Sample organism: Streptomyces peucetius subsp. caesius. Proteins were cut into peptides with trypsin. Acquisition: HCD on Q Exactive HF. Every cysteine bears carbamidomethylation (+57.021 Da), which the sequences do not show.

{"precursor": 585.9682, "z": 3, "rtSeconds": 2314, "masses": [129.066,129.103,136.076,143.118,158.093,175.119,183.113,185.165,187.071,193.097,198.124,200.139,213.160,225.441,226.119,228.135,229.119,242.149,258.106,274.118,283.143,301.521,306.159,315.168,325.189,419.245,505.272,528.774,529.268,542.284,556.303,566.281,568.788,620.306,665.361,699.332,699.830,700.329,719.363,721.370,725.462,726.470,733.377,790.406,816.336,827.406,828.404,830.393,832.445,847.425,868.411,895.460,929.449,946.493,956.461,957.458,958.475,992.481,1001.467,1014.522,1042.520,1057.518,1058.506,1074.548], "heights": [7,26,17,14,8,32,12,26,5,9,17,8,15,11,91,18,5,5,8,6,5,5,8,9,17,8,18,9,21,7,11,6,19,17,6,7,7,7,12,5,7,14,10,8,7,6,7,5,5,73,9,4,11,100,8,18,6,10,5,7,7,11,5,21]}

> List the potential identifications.
AGVLQTGHCVIDTATGR
Reliability: 0.99
Next best: none in contention

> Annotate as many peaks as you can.
175.12 y1
505.27 y5
620.31 y6
733.38 y7
832.45 y8
992.48 y9
129.07 b2
228.14 b3
568.79 b11++
158.09 y1-NH3
699.33 y13-H2O++
699.83 y13-NH3++
200.14 a3
700.33 y13-NH3++ isotope

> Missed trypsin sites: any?
Missed sites: 0.